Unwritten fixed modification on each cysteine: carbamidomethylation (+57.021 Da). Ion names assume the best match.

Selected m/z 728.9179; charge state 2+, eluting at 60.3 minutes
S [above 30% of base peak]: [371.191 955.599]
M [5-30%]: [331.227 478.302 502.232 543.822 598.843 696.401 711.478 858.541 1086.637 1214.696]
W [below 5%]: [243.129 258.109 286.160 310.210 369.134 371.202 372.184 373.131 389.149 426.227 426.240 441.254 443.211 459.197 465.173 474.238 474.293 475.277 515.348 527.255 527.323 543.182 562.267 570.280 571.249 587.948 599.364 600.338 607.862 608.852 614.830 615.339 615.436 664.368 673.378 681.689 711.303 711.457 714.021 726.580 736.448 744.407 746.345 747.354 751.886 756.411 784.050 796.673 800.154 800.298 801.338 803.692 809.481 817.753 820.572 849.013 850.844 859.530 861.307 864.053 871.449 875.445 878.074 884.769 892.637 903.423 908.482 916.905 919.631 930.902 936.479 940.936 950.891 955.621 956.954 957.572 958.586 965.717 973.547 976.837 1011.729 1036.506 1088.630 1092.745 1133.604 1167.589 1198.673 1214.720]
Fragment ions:
y9+: 955.60
b3+: 371.19
y7+: 711.48
b4+: 502.23
y10+: 1086.64
y9++: 478.30
y8+: 858.54
y10++: 543.82
y11+: 1214.70
y3+: 331.23
y5+: 515.35
int. EQM: 389.15
y11++: 607.86
a4+: 474.24
int. PVI: 310.21
int. EQ: 258.11
b6+: 746.35
Suggested sequence: LEQMPFPVIAAIK
Estimated probability: 0.99
Chemical formula: C69H113N15O17S
Calculated monoisotopic mass: 1455.8160 Da
Matched intensity: 58%
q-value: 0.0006
Observed mass: 1455.821 Da

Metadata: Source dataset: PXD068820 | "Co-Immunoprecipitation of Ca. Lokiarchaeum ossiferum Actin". In terms of species, the sample is from Candidatus Lokiarchaeum ossiferum. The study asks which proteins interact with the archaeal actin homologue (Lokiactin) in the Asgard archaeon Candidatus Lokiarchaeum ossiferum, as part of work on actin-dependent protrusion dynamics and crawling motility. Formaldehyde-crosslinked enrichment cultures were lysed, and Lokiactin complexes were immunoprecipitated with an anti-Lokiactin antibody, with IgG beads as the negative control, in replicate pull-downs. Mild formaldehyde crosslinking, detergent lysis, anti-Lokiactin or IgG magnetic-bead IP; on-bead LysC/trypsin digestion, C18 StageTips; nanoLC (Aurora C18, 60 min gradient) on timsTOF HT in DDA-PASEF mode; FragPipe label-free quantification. Experimental condition: material: formaldehyde-crosslinked cell lysate; treatment: anti-Lokiactin antibody pull-down; extract: immunoprecipitation, on-bead digest. For digestion, trypsin was used. Instrument of acquisition: timsTOF HT.